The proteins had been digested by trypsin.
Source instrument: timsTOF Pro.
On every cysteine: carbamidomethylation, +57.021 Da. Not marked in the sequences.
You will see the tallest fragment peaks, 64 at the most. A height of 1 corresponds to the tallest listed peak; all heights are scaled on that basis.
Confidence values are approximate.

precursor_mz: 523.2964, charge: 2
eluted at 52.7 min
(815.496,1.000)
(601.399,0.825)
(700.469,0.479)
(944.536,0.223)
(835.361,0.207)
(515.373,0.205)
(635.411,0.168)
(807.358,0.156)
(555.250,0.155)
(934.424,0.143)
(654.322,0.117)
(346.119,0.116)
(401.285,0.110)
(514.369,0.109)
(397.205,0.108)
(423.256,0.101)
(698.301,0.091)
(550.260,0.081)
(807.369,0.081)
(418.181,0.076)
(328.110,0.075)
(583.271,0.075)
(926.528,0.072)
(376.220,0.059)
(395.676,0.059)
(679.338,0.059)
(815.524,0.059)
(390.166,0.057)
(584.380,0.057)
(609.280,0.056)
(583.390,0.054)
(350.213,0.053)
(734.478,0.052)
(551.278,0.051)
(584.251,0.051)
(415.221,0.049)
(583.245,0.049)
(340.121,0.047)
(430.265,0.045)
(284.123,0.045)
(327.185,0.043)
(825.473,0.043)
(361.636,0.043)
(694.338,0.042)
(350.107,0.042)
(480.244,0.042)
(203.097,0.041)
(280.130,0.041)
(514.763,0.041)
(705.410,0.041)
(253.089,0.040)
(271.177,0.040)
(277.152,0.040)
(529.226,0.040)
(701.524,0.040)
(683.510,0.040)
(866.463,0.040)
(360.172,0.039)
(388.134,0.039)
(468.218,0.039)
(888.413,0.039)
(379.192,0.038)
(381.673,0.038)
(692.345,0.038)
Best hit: TEDVSLILR
Match probability: 99%
Modified residues: none
Elemental formula: C45H80N12O16
Calculated mass: 1044.5815 Da
Precursor error: -3.1 ppm
Bond coverage: 6 of 8
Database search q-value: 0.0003
Measured neutral mass: 1044.578 Da
Order not shown by the fragments: I7-R9
Peak identities: y2-NH3 271.18 | b3-H2O 328.11 | b3 346.12 | y3 401.29 | y4 514.37 | y5-H2O 583.39 | y5 601.40 | y6 700.47 | y7 815.50 | y8-H2O 926.53 | y8 944.54